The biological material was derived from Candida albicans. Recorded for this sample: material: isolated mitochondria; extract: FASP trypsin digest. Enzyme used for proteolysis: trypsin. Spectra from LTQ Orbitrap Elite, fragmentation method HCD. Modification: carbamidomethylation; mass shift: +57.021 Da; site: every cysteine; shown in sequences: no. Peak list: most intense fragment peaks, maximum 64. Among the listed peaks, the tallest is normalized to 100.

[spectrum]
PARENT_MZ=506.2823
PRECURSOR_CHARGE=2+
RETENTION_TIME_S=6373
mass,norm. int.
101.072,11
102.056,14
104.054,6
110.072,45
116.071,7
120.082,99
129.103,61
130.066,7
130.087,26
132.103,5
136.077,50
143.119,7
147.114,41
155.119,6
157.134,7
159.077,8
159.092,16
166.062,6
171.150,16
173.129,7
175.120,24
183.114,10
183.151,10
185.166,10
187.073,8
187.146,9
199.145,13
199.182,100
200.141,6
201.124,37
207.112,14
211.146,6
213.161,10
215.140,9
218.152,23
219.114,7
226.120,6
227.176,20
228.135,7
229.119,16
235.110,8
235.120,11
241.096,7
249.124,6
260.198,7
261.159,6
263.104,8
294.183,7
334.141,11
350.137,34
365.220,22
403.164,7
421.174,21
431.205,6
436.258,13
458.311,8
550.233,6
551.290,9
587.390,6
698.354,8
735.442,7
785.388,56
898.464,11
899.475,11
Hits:
  LLSFDAFAK 99%
Formula: C49H74N10O13
Calculated monoisotopic mass: 1010.5437 Da
Error: +6.3 ppm
Explained intensity: 61%
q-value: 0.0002
Source protein: Endoplasmic reticulum-Golgi intermediate compartment protein (ERV46, Q59X92)
Position in protein: 7-15
Stretches of unproven order: none
What each peak is:
120.082  immonium F
129.103  y1-H2O
130.087  y1-NH3
147.114  y1
159.077  internal-DA-CO
187.073  internal-DA
199.182  a2
200.141  y2-H2O
201.124  y2-NH3
207.112  internal-SF-CO
218.152  y2
219.114  internal-AF
227.176  b2
235.110  internal-SF
263.104  internal-FD
334.141  internal-FDA
350.137  internal-SFD
365.220  y3
421.174  internal-SFDA
436.258  y4
551.290  y5
698.354  y6
785.388  y7
898.464  y8
899.475  y8+i